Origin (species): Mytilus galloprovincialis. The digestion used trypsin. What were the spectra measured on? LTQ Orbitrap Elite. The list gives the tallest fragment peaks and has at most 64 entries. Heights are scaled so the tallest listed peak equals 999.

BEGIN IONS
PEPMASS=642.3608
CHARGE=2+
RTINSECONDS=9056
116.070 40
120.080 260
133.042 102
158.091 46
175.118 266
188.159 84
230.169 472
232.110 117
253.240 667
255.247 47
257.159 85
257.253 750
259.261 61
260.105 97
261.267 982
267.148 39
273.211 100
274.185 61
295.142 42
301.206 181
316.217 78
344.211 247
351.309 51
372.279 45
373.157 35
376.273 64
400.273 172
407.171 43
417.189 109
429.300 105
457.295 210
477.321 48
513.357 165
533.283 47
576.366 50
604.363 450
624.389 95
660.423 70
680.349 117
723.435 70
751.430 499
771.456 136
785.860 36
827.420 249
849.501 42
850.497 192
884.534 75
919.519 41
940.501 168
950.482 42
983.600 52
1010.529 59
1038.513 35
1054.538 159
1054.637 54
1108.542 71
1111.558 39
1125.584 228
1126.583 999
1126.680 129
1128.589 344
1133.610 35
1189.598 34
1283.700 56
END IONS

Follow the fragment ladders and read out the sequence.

Charge 2+ and m/z 642.3608 put the neutral mass of the precursor at 1282.707 Da.

Reading the y ions from the C-terminus, with water plus a proton (19.018) as the start:
y1 175.118: +156.100 = R
y2 274.185: +99.067 = V
y4 533.283: +259.098 = a gap that could be C(+57.02) + V, or M + Q
y5 680.349: +147.066 = F
y6 827.420: +147.071 = F
y7 940.501: +113.081 = L/I
From the final y ion to the full peptide (MH+): 343.21 = N with the terminal +229.16

Beginning at a proton (1.007), read the b ions from the N-terminus:
b1 344.211: +343.204 = N with the terminal +229.16
b2 457.295: +113.084 = L/I
b3 604.363: +147.068 = F
b4 751.430: +147.067 = F
b5 850.497: +99.067 = V
b6 1010.529: +160.032 = C(+57.02)
Step from the final b ion to the whole peptide (MH+ - H2O): 255.17 = a gap that could be R + V

The spectrum matches (tmt)-NIFFVC(cam)VR, whose calculated mass is 1282.706 Da. The masses do not tell L from I, so that choice is not read from the ladders.

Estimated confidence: confident, 99%
Peak identities: 120.080: immonium F, 133.042: immonium C(cam), 158.091: y1-NH3, 175.118: y1, 230.169: tag ion, 257.159: y2-NH3, 267.148: y4++, 274.185: y2, 316.217: a1, 344.211: b1, 407.171: internal FVC(cam), 417.189: y3-NH3, 429.300: a2, 457.295: b2, 533.283: y4, 576.366: a3, 604.363: b3, 680.349: y5, 723.435: a4, 751.430: b4, 827.420: y6, 850.497: b5, 940.501: y7, 1010.529: b6, 1283.700: precursor
Probably mixed in: (tmt)-AVIFFTK(tmt) (2+), giving 376.273: y1, 400.273: b2, 477.321: y2, 513.357: b3, 624.389: y3, 660.423: b4, 771.456: y4, 884.534: y5